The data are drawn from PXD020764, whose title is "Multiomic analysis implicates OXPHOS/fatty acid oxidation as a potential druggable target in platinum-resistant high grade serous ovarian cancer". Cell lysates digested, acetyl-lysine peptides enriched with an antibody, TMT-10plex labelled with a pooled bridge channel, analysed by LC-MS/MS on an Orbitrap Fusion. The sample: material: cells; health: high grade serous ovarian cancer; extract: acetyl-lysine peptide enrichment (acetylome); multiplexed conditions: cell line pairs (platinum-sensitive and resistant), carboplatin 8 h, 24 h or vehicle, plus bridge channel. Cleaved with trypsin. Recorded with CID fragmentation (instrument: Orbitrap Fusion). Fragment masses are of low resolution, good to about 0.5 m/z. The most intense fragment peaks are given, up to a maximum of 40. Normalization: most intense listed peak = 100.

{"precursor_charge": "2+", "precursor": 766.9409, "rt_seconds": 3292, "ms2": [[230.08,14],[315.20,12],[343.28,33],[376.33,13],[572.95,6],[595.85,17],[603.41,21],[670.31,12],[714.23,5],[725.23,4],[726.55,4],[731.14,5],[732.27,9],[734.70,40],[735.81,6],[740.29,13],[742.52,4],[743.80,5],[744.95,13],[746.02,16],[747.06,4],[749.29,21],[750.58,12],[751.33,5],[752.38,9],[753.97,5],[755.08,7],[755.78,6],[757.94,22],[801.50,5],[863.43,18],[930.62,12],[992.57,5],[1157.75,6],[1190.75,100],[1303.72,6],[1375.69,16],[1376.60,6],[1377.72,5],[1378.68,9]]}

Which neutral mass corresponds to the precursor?
Mass (neutral) 1531.867 Da, computed as (m/z − 1.00728) × 2.

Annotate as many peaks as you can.
376.33: y1 +K(tmt); 603.41: y3 +GK(ac); 732.27: y4 +E; 863.43: y5 +M; 992.57: y6 +E; 1190.75: y8 +PT; 595.85: y8++; 343.28: b1 +(tmt)-L; 670.31: b4 +PTE; 801.50: b5 +M; 930.62: b6 +E; 1157.75: b8 +GK(ac); 315.20: a1; 757.94: precursor-H2O++

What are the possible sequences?
(tmt)-LPTEMEGK(ac)K(tmt) 0.99

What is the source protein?
Probable tRNA(His) guanylyltransferase (THG1L, Q9NWX6), residues 256 to 264.

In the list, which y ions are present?
y1, y3, y4, y5, y6 and y8.